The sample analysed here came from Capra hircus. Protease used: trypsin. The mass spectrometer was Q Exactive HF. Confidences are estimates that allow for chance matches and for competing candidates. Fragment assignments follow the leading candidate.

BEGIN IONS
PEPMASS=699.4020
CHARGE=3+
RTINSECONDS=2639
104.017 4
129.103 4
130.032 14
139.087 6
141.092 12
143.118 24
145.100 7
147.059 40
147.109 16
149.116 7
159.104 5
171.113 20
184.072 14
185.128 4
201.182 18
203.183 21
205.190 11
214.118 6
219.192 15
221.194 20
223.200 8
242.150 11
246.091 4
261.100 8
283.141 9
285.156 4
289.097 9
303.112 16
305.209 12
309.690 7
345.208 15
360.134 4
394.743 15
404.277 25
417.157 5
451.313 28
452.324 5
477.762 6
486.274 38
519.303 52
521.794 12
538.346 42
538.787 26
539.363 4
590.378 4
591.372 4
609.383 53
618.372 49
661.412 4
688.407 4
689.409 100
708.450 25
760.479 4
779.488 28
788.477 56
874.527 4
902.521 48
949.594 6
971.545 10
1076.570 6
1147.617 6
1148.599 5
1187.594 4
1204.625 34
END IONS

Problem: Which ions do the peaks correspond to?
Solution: 143.118 (int VA-CO); 171.113 (int VA); 185.128 (int IA); 214.118 (int VN); 242.150 (int AGI); 246.091 (int C[Propionamide]A); 261.100 (int NC[Propionamide]-CO); 285.156 (int AVN); 289.097 (int NC[Propionamide]); 303.112 (int C[Propionamide]AG); 305.209 (whole tag); 360.134 (int NC[Propionamide]A); 404.277 (b1); 451.313 (y1); 519.303 (b2); 538.346 (y2); 590.378 (a3); 591.372 (y3-H2O); 609.383 (y3); 618.372 (b3); 661.412 (a4); 689.409 (b4); 708.450 (y4); 760.479 (a5); 779.488 (y5); 788.477 (b5); 874.527 (a6); 902.521 (b6); 949.594 (y7); 1076.570 (b7); 1147.617 (b8); 1187.594 (b9-NH3); 1204.625 (b9)

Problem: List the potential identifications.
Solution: [iTRAQ8plex]-VDVAVNC[Propionamide]AGIAVASK[iTRAQ8plex]
Confidence: 0.90
Competing matches: nothing close

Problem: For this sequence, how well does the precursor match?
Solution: By calculation the m/z is 699.4046, which means an error of -3.8 ppm.